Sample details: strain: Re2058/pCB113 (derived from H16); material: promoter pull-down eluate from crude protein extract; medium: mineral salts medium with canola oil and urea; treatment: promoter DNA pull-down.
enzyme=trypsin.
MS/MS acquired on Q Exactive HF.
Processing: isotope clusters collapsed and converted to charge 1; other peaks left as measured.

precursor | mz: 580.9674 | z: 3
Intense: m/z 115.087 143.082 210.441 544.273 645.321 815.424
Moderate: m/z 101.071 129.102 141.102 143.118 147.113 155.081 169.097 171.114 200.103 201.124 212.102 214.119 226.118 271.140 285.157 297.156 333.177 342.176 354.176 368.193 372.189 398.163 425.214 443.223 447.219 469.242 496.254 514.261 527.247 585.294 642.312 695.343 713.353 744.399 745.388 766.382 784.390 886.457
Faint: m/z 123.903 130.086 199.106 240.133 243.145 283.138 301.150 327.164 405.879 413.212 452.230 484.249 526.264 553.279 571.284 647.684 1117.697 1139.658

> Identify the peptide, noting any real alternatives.
#1 AAAGTAAAAGAAAAVTPNGEK, probability 0.99

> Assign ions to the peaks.
  147.113 y(1) +K
  333.177 y(3) +GE
  447.219 y(4) +N
  544.273 y(5) +P
  645.321 y(6) +T
  744.399 y(7) +V
  815.424 y(8) +A
  886.457 y(9) +A
  143.082 b(2) +AA
  214.119 b(3) +A
  271.140 b(4) +G
  372.189 b(5) +T
  443.223 b(6) +A
  514.261 b(7) +A
  585.294 b(8) +A
  713.353 b(10) +AG
  784.390 b(11) +A
  129.102 y(1)-H2O
  130.086 y(1)-NH3
  526.264 y(5)-H2O
  527.247 y(5)-NH3
  354.176 b(5)-H2O
  425.214 b(6)-H2O
  496.254 b(7)-H2O
  695.343 b(10)-H2O
  766.382 b(11)-H2O
  115.087 a(2)
  243.145 a(4)
  143.118 internal-AV-CO
  171.114 internal-AV
  199.106 internal-TP
  200.103 internal-AAG
  201.124 internal-VT
  212.102 internal-PN
  285.157 internal-AAAA
  301.150 internal-AAGT
  398.163 internal-PNGE

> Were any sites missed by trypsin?
None.

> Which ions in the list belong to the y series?
y1, y3, y4, y5, y6, y7, y8 and y9.